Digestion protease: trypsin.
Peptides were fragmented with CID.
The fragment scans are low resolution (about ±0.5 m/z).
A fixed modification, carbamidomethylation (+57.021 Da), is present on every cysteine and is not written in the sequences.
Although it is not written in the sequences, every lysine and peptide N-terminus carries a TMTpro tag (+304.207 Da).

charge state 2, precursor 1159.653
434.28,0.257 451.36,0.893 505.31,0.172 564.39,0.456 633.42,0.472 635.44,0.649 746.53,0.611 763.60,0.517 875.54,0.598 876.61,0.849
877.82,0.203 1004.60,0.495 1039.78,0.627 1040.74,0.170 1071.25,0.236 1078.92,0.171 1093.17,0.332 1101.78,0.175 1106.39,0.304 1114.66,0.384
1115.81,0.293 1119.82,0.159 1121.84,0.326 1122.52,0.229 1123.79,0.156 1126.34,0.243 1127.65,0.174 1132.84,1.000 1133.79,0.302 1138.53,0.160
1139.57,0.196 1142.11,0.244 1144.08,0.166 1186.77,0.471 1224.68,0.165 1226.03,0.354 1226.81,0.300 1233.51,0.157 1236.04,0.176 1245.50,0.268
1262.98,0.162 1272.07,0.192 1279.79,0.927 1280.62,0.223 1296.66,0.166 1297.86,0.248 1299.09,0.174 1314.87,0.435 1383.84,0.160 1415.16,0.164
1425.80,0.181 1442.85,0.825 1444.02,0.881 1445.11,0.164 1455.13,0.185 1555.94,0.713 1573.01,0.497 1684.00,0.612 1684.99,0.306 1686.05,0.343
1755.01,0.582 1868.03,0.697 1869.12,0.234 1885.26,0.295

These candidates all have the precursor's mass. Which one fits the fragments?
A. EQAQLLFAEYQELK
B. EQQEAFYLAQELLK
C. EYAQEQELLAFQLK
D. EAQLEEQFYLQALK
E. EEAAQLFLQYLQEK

D - EAQLEEQFYLQALK.

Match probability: 0.99
Fragment matches: 1279.79 (b8) | 451.36 (y1) | 1444.02 (y9) | 876.61 (y5) | 1442.85 (b9) | 1555.94 (b10) | 1868.03 (b13) | 635.44 (y3) | 1039.78 (y6) | 1684.00 (b11) | 746.53 (b4) | 875.54 (b5) | 1755.01 (b12) | 763.60 (y4) | 1573.01 (y10) | 1004.60 (b6) | 633.42 (b3) | 1186.77 (y7) | 564.39 (y2) | 1314.87 (y8) | 1114.66 (b7-H2O) | 1686.05 (y11) | 1684.99 (b11 M+1) | 1885.26 (y13) | 1115.81 (b7-H2O M+1) | 434.28 (b1) | 1297.86 (y8-NH3) | 1869.12 (b13 M+1) | 1280.62 (b8 M+1) | 1425.80 (b9-NH3) | 505.31 (b2) | 1040.74 (y6 M+1) | 1445.11 (y9 M+1)